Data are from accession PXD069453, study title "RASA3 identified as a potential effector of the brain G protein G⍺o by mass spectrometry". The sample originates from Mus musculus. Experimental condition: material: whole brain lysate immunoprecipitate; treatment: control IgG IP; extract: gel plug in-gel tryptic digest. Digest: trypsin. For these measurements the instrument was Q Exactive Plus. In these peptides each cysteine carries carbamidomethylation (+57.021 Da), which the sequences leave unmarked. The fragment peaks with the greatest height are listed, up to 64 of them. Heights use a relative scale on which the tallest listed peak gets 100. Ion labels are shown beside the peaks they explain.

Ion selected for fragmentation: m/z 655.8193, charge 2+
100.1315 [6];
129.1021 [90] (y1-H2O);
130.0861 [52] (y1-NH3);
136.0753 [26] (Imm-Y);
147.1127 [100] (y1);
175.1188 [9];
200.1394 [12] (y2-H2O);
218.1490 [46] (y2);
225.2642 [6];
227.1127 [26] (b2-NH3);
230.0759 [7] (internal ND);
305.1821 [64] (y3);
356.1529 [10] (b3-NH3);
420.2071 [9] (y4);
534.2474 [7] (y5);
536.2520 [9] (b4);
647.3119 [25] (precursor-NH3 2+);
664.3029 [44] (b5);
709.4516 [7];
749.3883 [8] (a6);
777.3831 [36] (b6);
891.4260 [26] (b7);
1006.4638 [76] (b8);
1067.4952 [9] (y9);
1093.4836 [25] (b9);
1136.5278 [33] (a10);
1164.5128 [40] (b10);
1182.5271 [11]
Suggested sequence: SREYQLNDSAK
Reliability: 99%
Not ruled out: nothing close
Modified residues: none | Monoisotopic mass: 1309.6262 Da | Precursor error: -1.7 ppm | Bond coverage: 8 of 10 | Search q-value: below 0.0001 | Source protein: Guanine nucleotide-binding protein G(o) subunit alpha (Gnao1, P18872) | Residues the ladder does not order: S1-R2, E3-Y4